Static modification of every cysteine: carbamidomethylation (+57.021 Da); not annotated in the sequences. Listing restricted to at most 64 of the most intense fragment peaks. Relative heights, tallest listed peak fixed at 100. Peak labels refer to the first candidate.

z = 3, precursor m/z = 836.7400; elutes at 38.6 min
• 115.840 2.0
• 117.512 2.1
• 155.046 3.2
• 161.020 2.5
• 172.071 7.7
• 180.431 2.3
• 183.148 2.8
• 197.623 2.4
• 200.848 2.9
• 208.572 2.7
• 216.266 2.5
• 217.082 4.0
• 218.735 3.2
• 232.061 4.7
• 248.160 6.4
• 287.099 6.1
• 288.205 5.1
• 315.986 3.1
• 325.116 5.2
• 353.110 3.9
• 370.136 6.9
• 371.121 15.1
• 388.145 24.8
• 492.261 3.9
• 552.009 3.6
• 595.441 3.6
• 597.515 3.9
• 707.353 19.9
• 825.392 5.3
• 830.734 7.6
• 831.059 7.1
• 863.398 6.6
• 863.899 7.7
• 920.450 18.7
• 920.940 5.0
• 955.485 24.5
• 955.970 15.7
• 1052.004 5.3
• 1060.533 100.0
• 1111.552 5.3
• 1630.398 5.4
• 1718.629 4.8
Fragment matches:
b2-NH3 155.046
b2 172.071
int(DT) 217.082
y2 248.160
b3 287.099
b4-H2O 370.136
b4-NH3 371.121
b4 388.145
precursor-NH3+++ 830.734
y15++ 863.398
y15++ iso1 863.899
y19++ 1060.533
Suggested sequence: GNDTPLALESTNTEKETSLEETK via the M+1 peak
Chance of being right: 0.60
Runners-up: other (confidence 0.40)
Observed mass: 2507.198 Da (M+1 peak)

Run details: Biological source: Homo sapiens. Enzymatic digestion was performed using trypsin. Fragmented by HCD.